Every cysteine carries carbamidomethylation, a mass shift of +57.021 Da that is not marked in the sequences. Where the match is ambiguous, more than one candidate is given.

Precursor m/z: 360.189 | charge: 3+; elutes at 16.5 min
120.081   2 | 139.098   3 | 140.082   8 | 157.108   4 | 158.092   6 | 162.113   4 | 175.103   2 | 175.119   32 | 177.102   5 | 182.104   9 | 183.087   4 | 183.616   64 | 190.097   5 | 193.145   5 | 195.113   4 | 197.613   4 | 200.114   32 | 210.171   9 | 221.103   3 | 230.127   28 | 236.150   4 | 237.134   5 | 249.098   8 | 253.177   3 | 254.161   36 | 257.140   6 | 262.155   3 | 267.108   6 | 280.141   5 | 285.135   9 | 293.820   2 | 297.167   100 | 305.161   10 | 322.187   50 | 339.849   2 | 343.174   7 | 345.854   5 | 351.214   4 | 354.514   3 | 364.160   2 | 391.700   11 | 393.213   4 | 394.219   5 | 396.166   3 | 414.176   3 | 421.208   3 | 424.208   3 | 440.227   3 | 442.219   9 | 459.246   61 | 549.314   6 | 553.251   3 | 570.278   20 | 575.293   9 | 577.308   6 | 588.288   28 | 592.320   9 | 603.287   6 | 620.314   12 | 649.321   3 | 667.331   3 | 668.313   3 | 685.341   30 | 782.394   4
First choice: [Carbamyl]-RPPPEHFR (confidence 99%)
Modifications: carbamylation on the N-terminus; Molecular formula: C48H71N17O12; Monoisotopic mass: 1077.5468 Da; Protein: RNA-binding protein 12B (RBM12B, Q8IXT5); Neutral mass: 1077.545 Da; Residues whose order the peaks leave open: none
Ion assignments: {"F immonium": 120.081, "b(2)-H2O^2+": 140.082, "y(1)-H2O": 157.108, "y(1)-NH3": 158.092, "y(1)": 175.119, "int(PP)": 195.113, "b(3)^2+": 197.613, "b(1)": 200.114, "y(3)^2+": 230.127, "b(4)-H2O^2+": 237.134, "int(EH-H2O)": 249.098, "int(HF-CO)": 257.140, "int(EH)": 267.108, "b(2)-NH3": 280.141, "int(HF)": 285.135, "y(7)^3+": 293.820, "b(2)": 297.167, "y(2)-NH3": 305.161, "y(2)": 322.187, "y(5)^2+": 343.174, "precursor-NH3^3+": 354.514, "int(PEH)": 364.160, "y(6)^2+": 391.700, "b(3)": 394.219, "int(EHF-H2O)": 396.166, "int(EHF)": 414.176, "int(PPPE)": 421.208, "y(7)^2+": 440.227, "y(3)-NH3": 442.219, "y(3)": 459.246, "y(4)-H2O": 570.278, "y(4)": 588.288, "a(5)": 592.320, "b(5)-NH3": 603.287, "b(5)": 620.314, "y(5)-H2O": 667.331, "y(5)-NH3": 668.313, "y(5)": 685.341, "y(6)": 782.394}

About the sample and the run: The sample derives from Homo sapiens. Recorded for this sample: clinical group: histologically normal; time: adult; material: CD4+ T cells; extract: basic reversed-phase peptide fractionation; method: basic reversed-phase fractionation, LTQ Orbitrap Elite; fraction: 11. Digestion was done with trypsin. Spectra were acquired by HCD fragmentation.